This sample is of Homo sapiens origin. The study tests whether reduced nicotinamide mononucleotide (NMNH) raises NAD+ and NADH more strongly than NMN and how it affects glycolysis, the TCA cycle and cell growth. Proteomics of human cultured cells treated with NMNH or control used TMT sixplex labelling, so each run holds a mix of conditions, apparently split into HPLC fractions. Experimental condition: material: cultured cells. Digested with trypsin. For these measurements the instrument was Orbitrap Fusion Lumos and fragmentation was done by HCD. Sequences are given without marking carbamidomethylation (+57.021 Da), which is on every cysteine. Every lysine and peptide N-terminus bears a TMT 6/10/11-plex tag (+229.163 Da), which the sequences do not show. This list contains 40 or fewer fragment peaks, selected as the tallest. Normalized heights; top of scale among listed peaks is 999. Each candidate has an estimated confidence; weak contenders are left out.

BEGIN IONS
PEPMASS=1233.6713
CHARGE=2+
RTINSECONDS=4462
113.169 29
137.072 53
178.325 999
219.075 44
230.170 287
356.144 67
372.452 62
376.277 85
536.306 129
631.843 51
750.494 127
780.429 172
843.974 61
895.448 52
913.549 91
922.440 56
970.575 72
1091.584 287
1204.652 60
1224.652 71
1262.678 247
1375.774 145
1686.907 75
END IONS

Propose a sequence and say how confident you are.
YKYGYEIPVDMLCK (99%)

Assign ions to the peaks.
1091.58 → y7
230.17 → intact tag
1262.68 → b6
780.43 → y4
1375.77 → b7
536.31 → y2
750.49 → b2
913.55 → b3
376.28 → y1
1686.91 → b10
970.58 → b4
1224.65 → p-H2O^2
843.97 → b10^2
1204.65 → y8
895.45 → y5

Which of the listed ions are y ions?
y1, y2, y4, y5, y7 and y8.